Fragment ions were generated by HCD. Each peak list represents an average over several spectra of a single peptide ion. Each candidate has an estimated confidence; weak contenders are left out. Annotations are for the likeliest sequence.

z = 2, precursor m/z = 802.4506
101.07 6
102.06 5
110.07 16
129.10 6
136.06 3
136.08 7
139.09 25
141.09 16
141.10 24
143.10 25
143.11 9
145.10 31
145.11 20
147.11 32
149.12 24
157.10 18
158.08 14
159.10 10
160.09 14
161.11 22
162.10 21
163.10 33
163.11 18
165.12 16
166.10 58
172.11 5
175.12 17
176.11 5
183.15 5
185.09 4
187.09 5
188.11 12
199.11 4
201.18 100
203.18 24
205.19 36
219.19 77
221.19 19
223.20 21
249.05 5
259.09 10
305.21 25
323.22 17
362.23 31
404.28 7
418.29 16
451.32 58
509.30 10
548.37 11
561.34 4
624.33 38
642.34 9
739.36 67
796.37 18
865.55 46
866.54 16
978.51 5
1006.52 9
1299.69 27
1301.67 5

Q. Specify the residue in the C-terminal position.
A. Lysine, written K.

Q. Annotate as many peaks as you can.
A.
305.21 tag ion
362.23 b1
451.32 y1
509.30 b2
624.33 b3
739.36 b4
796.37 b5
865.55 y5
866.54 y5 M+1
978.51 a7
1006.52 b7

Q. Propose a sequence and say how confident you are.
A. (itraq8)-GFDN(deam)GPLFK(itraq8), 99%

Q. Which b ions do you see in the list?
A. b1, b2, b3, b4, b5 and b7.

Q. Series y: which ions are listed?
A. y1 and y5.

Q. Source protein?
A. Probable ATP-binding protein YbiT (ybiT, P0A9U3), residues 328 to 336.

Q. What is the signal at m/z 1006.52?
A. m/z: 1006.52 | Ion: b7 | Description: the first 7 residues (GFDNGPL), charge 1+